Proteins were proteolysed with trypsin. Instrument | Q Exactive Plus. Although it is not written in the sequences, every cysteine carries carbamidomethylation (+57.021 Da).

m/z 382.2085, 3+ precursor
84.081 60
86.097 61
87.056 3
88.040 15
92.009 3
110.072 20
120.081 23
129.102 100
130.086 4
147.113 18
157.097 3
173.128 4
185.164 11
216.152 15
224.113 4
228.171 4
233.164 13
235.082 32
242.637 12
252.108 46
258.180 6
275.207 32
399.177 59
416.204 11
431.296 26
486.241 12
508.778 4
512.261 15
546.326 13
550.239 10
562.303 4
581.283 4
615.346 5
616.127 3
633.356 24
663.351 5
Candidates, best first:
1. NHFISDGVKK	0.99
Mods: none; Mass error: +0.0 ppm; Backbone bonds with an ion: 7 of 9; From protein: Complement C3 (C3, Q2UVX4); Protein's organism: Bos taurus; Precursor neutral mass: 1143.604 Da; Stretches of unproven order: N1-H2, G7-V8
Explained peaks: {"129.102": "y1-H2O", "86.097": "imm L/I", "84.081": "imm K-NH3", "399.177": "b3", "252.108": "b2", "235.082": "b2-NH3", "275.207": "y2", "431.296": "y4", "633.356": "y6", "120.081": "imm F", "110.072": "imm H", "147.113": "y1", "512.261": "b4", "88.040": "imm D", "216.152": "y4^2+", "546.326": "y5", "258.180": "y2-NH3", "615.346": "y6-H2O", "130.086": "y1-NH3", "224.113": "a2", "228.171": "internal VK", "581.283": "b5-H2O", "87.056": "a1", "157.097": "internal GV"}